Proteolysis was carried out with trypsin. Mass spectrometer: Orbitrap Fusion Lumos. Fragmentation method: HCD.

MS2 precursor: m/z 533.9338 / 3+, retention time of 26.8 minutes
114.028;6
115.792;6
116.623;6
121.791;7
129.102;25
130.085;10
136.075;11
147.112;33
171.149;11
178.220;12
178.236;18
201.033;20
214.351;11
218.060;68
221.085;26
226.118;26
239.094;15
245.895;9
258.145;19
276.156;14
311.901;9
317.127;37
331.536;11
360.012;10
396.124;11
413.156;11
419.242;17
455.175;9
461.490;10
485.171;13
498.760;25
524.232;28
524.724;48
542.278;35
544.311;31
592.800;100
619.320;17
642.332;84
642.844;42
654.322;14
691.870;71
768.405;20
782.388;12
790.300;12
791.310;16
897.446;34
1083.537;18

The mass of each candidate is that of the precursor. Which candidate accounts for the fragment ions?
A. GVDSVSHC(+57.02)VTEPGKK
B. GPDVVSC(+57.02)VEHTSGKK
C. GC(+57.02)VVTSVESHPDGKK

C, i.e. GC(+57.02)VVTSVESHPDGKK. Compare the matched b and y ions: 1 for A, 1 for B and 12 for C.

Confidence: 0.99
Fragment annotation: y1-H2O = 129.102; y1-NH3 = 130.085; y1 = 147.112; b2 = 218.060; b3 = 317.127; y9 2+ = 498.760; y10 2+ = 542.278; y5 = 544.311; y11 2+ = 592.800; y12 2+ = 642.332; y13 2+ = 691.870; y7 = 768.405; y8 = 897.446; y10 = 1083.537